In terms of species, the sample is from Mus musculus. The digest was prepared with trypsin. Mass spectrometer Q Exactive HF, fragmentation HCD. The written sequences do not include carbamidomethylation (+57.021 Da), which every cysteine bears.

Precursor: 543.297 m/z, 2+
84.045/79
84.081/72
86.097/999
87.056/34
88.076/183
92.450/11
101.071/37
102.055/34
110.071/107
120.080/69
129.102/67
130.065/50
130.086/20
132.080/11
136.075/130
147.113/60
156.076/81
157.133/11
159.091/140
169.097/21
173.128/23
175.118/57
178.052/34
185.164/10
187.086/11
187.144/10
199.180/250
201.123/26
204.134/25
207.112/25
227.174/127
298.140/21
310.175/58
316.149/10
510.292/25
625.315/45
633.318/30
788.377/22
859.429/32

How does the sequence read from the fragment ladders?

Precursor: m/z 543.297; charge: 2+; neutral mass: 1084.579 Da.

Reading the y ions from the C-terminus, with water plus a proton (19.018) as the start:
y1 147.113: +128.095 = K
y2 310.175: +163.062 = Y
y4 510.292: +200.117 = possibly L/I + S, or T + V (order not shown)
y5 625.315: +115.023 = tentatively D
y6 788.377: +163.062 = Y
y7 859.429: +71.052 = A
Last y ion to MH+: 226.16 = tentatively L/I + L/I

Sequence with mass gaps: [226.16]AY[115.023][200.117]YK.

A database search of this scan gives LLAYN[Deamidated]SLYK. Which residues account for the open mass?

LL accounts for the 226.16 gap (calc. 226.168).
N[Deamidated] accounts for the 115.023 gap (calc. 115.027).
SL accounts for the 200.117 gap (calc. 200.116).
Peptide mass: 1084.580 Da (calculated).

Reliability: 0.99
Assigned peaks: 84.08 -> imm(K-NH3) | 86.10 -> imm(L/I) | 129.10 -> y1-H2O | 130.09 -> y1-NH3 | 136.08 -> imm(Y) | 147.11 -> y1 | 173.13 -> SL-CO internal | 199.18 -> a2 | 201.12 -> SL internal | 227.17 -> b2 | 298.14 -> N[Deamidated]SL-H2O internal | 310.18 -> y2 | 316.15 -> N[Deamidated]SL internal | 510.29 -> y4 | 625.32 -> y5 | 788.38 -> y6 | 859.43 -> y7